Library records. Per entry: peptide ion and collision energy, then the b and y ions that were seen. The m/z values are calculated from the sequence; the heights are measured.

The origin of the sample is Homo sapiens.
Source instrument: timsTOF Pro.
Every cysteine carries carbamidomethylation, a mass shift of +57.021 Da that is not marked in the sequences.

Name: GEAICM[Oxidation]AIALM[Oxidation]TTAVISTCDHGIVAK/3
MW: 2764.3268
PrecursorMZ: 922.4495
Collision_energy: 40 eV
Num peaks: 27
258.108 69 b3+
371.193 55 b4+
430.302 55 y4+
487.324 52 y5+
500.748 86 y9++
531.223 55 b5+
544.264 62 y10++
600.806 50 y11++
624.383 53 y6+
678.259 56 b6+
739.410 65 y7+
749.296 29 b7+
860.424 90 y16++
862.380 26 b8+
899.440 29 y8+
933.417 53 b9+
952.484 12 y18++
1000.488 13 y9+
1009.026 40 y19++
1044.545 65 y20++
1046.501 62 b10+
1087.520 24 y10+
1118.063 71 y21++
1198.078 64 y22++
1200.604 70 y11+
1225.065 100 b23++
1299.673 52 y12+

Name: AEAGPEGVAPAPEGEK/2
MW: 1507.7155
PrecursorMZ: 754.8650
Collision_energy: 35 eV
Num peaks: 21
201.087 22 b2+
272.124 47 b3+
329.146 20 b4+
333.177 31 y3+
426.198 6 b5+
462.219 24 y4+
555.241 22 b6+
559.272 24 y5+
612.262 24 b7+
630.309 24 y6+
711.331 23 b8+
727.362 100 y7+
782.368 21 b9+
798.399 48 y8+
879.421 12 b10+
897.468 26 y9+
950.458 21 b11+
954.489 30 y10+
1083.532 15 y11+
1180.584 14 y12+
1237.606 5 y13+

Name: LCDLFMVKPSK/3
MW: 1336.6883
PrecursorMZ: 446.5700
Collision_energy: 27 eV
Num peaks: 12
234.145 34 y2+
331.198 47 y3+
345.204 7 y6++
389.149 100 b3+
459.293 82 y4+
558.361 60 y5+
612.809 34 y10++
649.301 41 b5+
689.401 78 y6+
780.342 23 b6+
836.470 40 y7+
949.554 47 y8+

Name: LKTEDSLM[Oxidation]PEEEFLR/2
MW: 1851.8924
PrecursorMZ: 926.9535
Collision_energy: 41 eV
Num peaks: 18
242.186 29 b2+
288.203 56 y2+
343.234 57 b3+
435.271 49 y3+
472.277 52 b4+
564.314 33 y4+
587.304 36 b5+
674.336 100 b6+
693.357 49 y5+
787.420 32 b7+
822.399 23 y6+
919.452 36 y7+
934.455 50 b8+
1031.508 9 b9+
1066.487 36 y8+
1266.604 32 y10+
1510.673 25 y12+
1611.721 43 y13+

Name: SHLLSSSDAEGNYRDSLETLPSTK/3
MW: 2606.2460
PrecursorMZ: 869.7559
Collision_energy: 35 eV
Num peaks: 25
225.098 51 b2+
338.182 33 b3+
432.245 47 y4+
451.266 38 b4+
538.298 55 b5+
623.836 39 y11++
646.377 6 y6+
790.899 42 y14++
855.421 42 y15++
890.939 29 y16++
898.427 64 b9+
948.453 42 y17++
975.536 15 y9+
981.445 32 b18++
991.969 40 y18++
1027.469 32 b10+
1031.969 36 b19++
1035.485 32 y19++
1079.001 100 y20++
1084.491 35 b11+
1088.511 32 b20++
1135.543 49 y21++
1137.038 47 b21++
1192.085 48 y22++
1198.533 34 b12+

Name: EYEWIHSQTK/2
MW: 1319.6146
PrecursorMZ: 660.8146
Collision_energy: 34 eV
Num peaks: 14
248.160 74 y2+
293.113 78 b2+
376.219 20 y3+
422.156 52 b3+
463.251 85 y4+
600.310 100 y5+
608.235 38 b4+
713.394 77 y6+
721.319 26 b5+
858.378 16 b6+
899.473 44 y7+
945.410 30 b7+
1028.516 19 y8+
1073.469 20 b8+